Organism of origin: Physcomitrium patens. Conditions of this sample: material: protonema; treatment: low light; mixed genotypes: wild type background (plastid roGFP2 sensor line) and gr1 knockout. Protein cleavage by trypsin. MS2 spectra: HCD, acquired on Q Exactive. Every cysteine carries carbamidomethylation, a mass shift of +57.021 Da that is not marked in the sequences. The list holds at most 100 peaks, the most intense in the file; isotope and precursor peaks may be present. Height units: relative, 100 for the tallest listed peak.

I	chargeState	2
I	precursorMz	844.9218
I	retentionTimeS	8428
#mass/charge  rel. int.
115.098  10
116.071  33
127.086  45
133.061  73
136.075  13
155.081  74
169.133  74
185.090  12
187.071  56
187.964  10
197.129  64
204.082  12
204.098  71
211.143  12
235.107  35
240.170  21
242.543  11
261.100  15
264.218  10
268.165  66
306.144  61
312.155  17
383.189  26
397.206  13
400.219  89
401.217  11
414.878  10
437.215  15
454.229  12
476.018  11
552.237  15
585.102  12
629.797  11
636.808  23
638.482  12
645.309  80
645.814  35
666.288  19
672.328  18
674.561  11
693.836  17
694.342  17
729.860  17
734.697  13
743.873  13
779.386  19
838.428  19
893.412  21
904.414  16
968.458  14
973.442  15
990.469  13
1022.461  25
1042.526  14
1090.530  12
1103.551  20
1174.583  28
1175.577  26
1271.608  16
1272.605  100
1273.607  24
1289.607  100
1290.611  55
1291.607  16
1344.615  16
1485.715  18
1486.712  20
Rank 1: GPLENLNDHLADPVAN
Probability correct: 99%
PTMs: none | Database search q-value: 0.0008 | Peptide ends: one end was not made by the enzyme
Ions assigned: 127.086 [a2], 133.061 [y1], 155.081 [b2], 169.133 [internal PV-CO], 187.071 [y2-NH3], 197.129 [internal PV], 204.098 [y2], 211.143 [internal PL], 240.170 [a3], 268.165 [b3], 312.155 [internal DPV], 383.189 [y4-NH3], 397.206 [b4], 400.219 [y4], 437.215 [internal DHLA], 454.229 [internal PLEN], 645.309 [b12^2], 645.814 [b12^2+i], 693.836 [b13^2], 694.342 [b13^2+i], 973.442 [b9-NH3], 990.469 [b9], 1103.551 [b10], 1174.583 [b11], 1175.577 [b11+i], 1271.608 [b12-H2O], 1289.607 [b12], 1290.611 [b12+i], 1291.607 [b12+2i]